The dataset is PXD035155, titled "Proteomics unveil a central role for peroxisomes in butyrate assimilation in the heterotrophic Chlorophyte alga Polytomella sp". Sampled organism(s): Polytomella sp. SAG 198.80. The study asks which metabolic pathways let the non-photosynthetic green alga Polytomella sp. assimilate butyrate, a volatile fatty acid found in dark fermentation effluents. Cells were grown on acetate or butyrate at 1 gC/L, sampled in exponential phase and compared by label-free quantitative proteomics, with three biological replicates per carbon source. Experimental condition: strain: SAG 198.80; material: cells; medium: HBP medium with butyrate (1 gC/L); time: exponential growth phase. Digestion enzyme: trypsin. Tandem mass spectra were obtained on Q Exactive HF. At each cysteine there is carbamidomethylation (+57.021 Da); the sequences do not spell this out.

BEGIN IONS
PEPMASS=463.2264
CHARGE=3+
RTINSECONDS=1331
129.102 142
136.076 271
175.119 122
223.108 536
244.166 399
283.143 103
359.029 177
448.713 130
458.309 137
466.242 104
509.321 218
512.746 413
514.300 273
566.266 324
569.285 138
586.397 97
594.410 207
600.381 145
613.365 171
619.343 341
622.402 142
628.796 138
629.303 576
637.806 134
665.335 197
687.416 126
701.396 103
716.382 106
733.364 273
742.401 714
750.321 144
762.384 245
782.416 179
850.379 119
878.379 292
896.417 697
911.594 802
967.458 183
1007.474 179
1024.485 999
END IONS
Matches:
#1 SYLGAYDRWEK, confident, 99%
PTMs: none | Chemical formula: C64H90N16O19 | Share of listed intensity explained: 37% | Backbone bonds with an ion: 5 of 10 | Measured neutral mass: 1386.657 Da
Ions assigned: 129.10 -> y1-18, 136.08 -> immonium Y, 223.11 -> a2, 448.71 -> y6^2, 512.75 -> y8^2, 569.29 -> y9^2, 733.36 -> y5, 896.42 -> y6, 967.46 -> y7, 1007.47 -> y8-17, 1024.49 -> y8